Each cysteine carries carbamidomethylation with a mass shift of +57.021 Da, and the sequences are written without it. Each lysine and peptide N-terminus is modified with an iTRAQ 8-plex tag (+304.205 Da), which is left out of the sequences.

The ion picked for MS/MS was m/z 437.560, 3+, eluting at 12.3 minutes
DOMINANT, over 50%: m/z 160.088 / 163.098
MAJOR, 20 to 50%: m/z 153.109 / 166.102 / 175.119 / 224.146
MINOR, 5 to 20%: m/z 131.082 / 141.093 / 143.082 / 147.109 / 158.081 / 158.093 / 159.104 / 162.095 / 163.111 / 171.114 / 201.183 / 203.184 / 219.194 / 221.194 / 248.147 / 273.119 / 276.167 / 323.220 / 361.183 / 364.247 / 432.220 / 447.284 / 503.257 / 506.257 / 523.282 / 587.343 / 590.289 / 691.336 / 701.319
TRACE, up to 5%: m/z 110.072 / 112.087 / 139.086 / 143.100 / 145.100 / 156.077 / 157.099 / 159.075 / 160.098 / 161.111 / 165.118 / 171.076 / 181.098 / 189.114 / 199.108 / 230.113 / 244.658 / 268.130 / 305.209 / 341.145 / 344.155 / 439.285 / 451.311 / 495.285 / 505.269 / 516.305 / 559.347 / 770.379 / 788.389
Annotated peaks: y1 +R (175.119), y3 +AD (361.183), y3^2+ (181.098), y4 +A (432.220), y5 +A (503.257), y6 +S (590.289), y7 +T (691.336), y8 +P (788.389), b2 +SM (523.282), y1-NH3 (158.093), y2-NH3 (273.119), y3-NH3 (344.155), y8-H2O (770.379), b2-H2O (505.269), a1 (364.247), a2 (495.285), SAA internal (230.113), Imm-R-NH3 (112.087)
ID: SMPTSAAADR
How sure: very strong
PTMs: only the fixed ones
Calculated mass: 1309.6603 Da
Share of listed intensity explained: 24%
Backbone bonds with an ion: 7 of 9
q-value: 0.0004
Species: Microcystis aeruginosa

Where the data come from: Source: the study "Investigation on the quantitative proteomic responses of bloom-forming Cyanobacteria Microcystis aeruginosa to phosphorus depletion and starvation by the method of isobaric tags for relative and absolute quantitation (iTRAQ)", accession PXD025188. Sample species: Microcystis aeruginosa. Recorded for this sample: strain: FACHB-905; material: cells; medium: BG-11 with varied phosphorus; time: 7 days; mixed conditions: phosphorus 5.4 mg/L (2 replicates), 0.054 mg/L (3 replicates), 0 mg/L (3 replicates); fraction: SCX fraction 5. Protein digestion was performed with trypsin. For these measurements the instrument was Q Exactive HF and fragmentation was done by HCD.